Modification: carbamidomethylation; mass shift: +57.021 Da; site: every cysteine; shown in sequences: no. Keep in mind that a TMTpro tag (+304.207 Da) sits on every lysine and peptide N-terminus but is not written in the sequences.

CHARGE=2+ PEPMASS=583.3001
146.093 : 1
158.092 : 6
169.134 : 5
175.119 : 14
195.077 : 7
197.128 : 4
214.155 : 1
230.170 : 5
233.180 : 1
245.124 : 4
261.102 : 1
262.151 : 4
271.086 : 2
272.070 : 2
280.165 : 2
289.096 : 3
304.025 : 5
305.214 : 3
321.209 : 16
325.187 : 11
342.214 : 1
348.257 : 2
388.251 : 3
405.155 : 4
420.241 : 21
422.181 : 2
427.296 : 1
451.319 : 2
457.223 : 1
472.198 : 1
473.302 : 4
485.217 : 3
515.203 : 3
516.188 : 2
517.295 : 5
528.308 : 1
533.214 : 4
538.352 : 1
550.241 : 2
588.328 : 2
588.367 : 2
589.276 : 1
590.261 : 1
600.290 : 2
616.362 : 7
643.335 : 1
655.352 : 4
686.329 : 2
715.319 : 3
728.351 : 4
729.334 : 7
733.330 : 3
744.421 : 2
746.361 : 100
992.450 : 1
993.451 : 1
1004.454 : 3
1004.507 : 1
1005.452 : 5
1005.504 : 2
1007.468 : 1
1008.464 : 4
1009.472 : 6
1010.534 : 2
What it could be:
1. DPVQCSR - confident, 99%
PTMs: only the fixed ones
Elemental formula: C41[13C]7H81N13[15N]2O16S
Monoisotopic mass: 1164.5882 Da
Error: -2.2 ppm
Bond coverage: 6 of 6
Protein match: Parkinson disease protein 7 homolog (Park7, O88767)
Neutral mass: 1164.586 Da
Peaks accounted for:
146.093 : 1 [?]
158.092 : 6 [y1-NH3]
169.134 : 5 [int. PV-CO]
175.119 : 14 [y1]
195.077 : 7 [?]
197.128 : 4 [int. PV]
214.155 : 1 [?]
230.170 : 5 [?]
233.180 : 1 [?]
245.124 : 4 [y2-NH3]
261.102 : 1 [int. QC-CO]
262.151 : 4 [y2]
271.086 : 2 [?]
272.070 : 2 [?]
280.165 : 2 [?]
289.096 : 3 [int. QC]
304.025 : 5 [?]
305.214 : 3 [cleaved tag]
321.209 : 16 [?]
325.187 : 11 [int. PVQ]
342.214 : 1 [?]
348.257 : 2 [?]
388.251 : 3 [?]
405.155 : 4 [y3-NH3]
420.241 : 21 [b1]
422.181 : 2 [y3]
427.296 : 1 [?]
451.319 : 2 [?]
457.223 : 1 [?]
472.198 : 1 [?]
473.302 : 4 [?]
485.217 : 3 [int. PVQC]
515.203 : 3 [?]
516.188 : 2 [?]
517.295 : 5 [b2]
528.308 : 1 [?]
533.214 : 4 [y4-NH3]
538.352 : 1 [?]
550.241 : 2 [y4]
588.328 : 2 [?]
588.367 : 2 [a3]
589.276 : 1 [?]
590.261 : 1 [?]
600.290 : 2 [?]
616.362 : 7 [b3]
643.335 : 1 [?]
655.352 : 4 [?]
686.329 : 2 [?]
715.319 : 3 [?]
728.351 : 4 [y6-H2O]
729.334 : 7 [y6-NH3]
733.330 : 3 [?]
744.421 : 2 [b4]
746.361 : 100 [y6]
992.450 : 1 [?]
993.451 : 1 [?]
1004.454 : 3 [?]
1004.507 : 1 [?]
1005.452 : 5 [?]
1005.504 : 2 [?]
1007.468 : 1 [?]
1008.464 : 4 [?]
1009.472 : 6 [?]
1010.534 : 2 [?]

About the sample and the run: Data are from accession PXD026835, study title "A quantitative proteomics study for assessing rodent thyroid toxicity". Organism of origin: Rattus norvegicus. Experimental condition: strain: Wistar (RjHan:WI), male; material: liver; fraction: 2. The proteins were cleaved with trypsin. Data were collected with HCD fragmentation on Q Exactive HF.